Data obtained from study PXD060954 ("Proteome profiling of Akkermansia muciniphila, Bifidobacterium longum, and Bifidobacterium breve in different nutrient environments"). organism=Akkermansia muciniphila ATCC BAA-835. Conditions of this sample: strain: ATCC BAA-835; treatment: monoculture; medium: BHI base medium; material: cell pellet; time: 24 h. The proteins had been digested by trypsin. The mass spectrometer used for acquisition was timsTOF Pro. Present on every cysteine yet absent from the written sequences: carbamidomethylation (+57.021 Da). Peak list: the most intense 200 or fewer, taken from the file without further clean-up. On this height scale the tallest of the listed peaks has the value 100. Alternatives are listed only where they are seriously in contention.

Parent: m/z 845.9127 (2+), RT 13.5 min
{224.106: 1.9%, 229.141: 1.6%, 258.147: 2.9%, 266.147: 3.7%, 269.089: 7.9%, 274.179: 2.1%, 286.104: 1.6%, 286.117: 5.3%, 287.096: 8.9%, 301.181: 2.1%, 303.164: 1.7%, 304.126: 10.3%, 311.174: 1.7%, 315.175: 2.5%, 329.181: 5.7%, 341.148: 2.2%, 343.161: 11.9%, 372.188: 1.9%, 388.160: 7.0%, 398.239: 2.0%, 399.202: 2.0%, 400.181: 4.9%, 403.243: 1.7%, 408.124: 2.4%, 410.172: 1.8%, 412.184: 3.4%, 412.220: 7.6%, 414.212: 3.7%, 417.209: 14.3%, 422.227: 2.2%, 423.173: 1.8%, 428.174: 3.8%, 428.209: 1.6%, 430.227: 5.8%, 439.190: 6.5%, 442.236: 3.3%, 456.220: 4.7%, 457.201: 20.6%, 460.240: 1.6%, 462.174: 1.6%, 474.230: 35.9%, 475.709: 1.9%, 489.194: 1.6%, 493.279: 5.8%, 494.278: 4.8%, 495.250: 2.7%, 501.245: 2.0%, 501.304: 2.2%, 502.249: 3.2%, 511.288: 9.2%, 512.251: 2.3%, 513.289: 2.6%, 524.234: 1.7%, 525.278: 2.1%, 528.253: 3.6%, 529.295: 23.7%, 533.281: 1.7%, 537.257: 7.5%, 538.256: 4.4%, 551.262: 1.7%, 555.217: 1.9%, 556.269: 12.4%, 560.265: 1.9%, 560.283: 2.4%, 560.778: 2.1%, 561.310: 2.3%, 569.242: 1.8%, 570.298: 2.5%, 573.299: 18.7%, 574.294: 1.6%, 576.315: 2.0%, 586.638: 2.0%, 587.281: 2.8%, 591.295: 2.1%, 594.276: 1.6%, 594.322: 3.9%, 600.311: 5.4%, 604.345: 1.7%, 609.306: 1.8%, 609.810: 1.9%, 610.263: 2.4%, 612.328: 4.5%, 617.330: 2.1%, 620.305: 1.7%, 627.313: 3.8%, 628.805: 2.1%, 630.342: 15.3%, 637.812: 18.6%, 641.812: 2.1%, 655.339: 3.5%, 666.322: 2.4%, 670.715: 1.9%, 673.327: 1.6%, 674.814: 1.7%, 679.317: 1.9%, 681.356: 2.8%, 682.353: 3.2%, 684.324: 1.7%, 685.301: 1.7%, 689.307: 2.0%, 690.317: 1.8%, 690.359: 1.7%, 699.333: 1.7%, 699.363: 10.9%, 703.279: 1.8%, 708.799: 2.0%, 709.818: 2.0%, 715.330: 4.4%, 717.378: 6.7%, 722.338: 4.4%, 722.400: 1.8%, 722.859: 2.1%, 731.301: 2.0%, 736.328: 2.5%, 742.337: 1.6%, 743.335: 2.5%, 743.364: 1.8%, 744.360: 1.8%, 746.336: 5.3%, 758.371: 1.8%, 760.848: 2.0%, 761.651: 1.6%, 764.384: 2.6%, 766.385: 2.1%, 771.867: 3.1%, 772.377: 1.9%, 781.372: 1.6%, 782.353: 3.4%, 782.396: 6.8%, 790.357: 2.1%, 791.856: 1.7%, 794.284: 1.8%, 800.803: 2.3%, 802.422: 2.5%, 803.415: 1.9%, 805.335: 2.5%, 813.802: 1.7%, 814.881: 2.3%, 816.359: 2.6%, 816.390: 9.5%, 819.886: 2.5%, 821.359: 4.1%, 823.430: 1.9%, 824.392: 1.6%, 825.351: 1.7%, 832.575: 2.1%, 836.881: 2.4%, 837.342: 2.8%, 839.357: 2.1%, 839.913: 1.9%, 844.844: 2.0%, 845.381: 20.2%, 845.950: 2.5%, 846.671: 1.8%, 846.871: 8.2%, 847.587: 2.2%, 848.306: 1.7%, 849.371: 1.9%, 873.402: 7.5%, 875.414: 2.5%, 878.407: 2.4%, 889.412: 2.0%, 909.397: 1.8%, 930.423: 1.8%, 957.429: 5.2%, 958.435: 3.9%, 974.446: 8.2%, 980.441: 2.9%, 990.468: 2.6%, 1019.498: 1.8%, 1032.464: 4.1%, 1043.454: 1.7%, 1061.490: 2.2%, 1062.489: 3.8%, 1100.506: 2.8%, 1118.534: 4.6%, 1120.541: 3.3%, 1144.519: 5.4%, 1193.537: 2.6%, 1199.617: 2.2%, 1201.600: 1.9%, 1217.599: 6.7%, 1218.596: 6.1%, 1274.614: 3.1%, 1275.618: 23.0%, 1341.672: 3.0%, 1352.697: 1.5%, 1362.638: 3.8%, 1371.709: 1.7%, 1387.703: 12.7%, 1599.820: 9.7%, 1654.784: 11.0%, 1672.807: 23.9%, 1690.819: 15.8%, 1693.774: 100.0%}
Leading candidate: TVGATVTSTNGQVGIGDN
Chance of being right: 0.90
Modifications: none
Chemical formula: C68H115N21O29
Monoisotopic mass: 1689.8170 Da
Precursor mass error: -3.6 ppm
Matched intensity: 23%
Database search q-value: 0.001
Source protein: Outer membrane autotransporter barrel domain protein (Amuc_0687, B2UPY9)
Protein's organism: Akkermansia muciniphila
Measured neutral mass: 1689.811 Da
Peak identities: 258.15: b3, 287.10: y3-H2O, 311.17: b4-H2O, 329.18: b4, 343.16: GIGD internal, 398.24: QVGI internal, 400.18: y4-H2O, 412.22: b5-H2O, 430.23: b5, 457.20: y5-H2O, 501.30: a6, 511.29: b6-H2O, 529.30: b6, 556.27: y6-H2O, 612.33: b7-H2O, 630.34: b7, 684.32: y7-H2O, 699.36: b8-H2O, 717.38: b8, 742.34: y8-NH3, 873.40: y9, 957.43: y10-NH3, 958.44: y10-NH3 iso1, 974.45: y10, 1061.49: y11, 1100.51: b12-NH3, 1144.52: y12-H2O, 1362.64: y14, 1690.82: precursor